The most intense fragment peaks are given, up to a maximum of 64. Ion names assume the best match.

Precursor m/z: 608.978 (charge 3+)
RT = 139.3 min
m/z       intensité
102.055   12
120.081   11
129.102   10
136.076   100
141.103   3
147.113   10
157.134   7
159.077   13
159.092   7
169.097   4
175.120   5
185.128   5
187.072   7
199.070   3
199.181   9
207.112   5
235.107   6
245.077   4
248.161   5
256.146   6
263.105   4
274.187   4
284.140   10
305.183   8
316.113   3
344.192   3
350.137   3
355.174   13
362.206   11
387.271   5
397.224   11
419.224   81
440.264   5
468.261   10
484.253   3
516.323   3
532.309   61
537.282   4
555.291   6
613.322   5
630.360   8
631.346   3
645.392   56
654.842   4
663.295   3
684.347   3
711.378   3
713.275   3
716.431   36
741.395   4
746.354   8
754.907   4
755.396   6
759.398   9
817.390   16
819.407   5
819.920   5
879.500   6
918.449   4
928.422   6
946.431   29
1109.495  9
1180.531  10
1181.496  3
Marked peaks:
ion	m/z
imm. E	102.055
imm. F	120.081
y1-H2O	129.102
imm. Y	136.076
a2	141.103
y1	147.113
int AL-CO	157.134
int GT	159.077
imm. W	159.092
b2	169.097
int AL	185.128
int SF-CO	207.112
int SF	235.107
int DE	245.077
y2	248.161
int PW-CO	256.146
int FD	263.105
int PW	284.140
y3	305.183
y4-H2O	344.192
int SFD	350.137
b3	355.174
y4	362.206
int PWI	397.224
y5	419.224
a4	440.264
b4	468.261
int PWIS	484.253
y6	532.309
b5-H2O	537.282
b5	555.291
y7	645.392
b6-H2O	684.347
y8	716.431
int PWISFD	746.354
b7	817.390
y15-H2O++	819.920
y9	879.500
b8-H2O	928.422
b8	946.431
b9	1109.495
b10	1180.531
Suggested sequence: APWISFDEYALIGGGTK (0.99)
Modified residues: none
Theoretical neutral mass: 1823.9094 Da
Cleavages seen: 14 of 16
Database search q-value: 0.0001

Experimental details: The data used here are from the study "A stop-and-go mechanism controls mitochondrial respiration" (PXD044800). Sample from Saccharomyces cerevisiae. Conditions of this sample: material: mitochondria. The sample was digested using trypsin. The mass spectrometer was Orbitrap Exploris 480.